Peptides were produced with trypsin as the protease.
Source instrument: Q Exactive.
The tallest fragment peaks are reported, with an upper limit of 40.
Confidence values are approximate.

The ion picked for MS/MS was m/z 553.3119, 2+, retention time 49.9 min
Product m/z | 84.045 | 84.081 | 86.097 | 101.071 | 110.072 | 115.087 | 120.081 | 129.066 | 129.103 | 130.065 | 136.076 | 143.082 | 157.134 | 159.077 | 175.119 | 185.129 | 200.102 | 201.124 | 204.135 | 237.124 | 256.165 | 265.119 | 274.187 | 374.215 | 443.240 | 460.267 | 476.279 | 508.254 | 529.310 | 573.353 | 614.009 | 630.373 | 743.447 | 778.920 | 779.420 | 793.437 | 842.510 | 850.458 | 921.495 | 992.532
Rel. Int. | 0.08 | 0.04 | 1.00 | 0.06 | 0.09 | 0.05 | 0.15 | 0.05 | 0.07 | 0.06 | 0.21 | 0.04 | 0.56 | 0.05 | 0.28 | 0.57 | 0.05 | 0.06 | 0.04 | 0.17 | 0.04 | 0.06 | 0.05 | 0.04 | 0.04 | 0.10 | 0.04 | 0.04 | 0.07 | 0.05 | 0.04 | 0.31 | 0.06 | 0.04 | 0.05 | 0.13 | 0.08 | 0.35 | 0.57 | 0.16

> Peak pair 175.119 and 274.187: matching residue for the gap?
The gap comes to 99.068. The residue that fits is valine (V), residue mass 99.068.

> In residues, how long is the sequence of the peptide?
Residues: 10.

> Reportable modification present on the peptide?
No, none to report.

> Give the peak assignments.
y(1) (175.119), y(2) (274.187), y(3) (460.267), y(4) (573.353), y(5) (630.373), y(6) (793.437), y(7) (850.458), y(8) (921.495), y(9) (992.532), b(2) (185.129), b(3) (256.165), y(3)-NH3 (443.240), a(2) (157.134), int AG-CO (101.071), int AA-CO (115.087), int AG (129.066), int AA (143.082), int AAG (200.102), imm. L/I (86.097), imm. Y (136.076)

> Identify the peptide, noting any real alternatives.
LAAGYGLWVR (99%)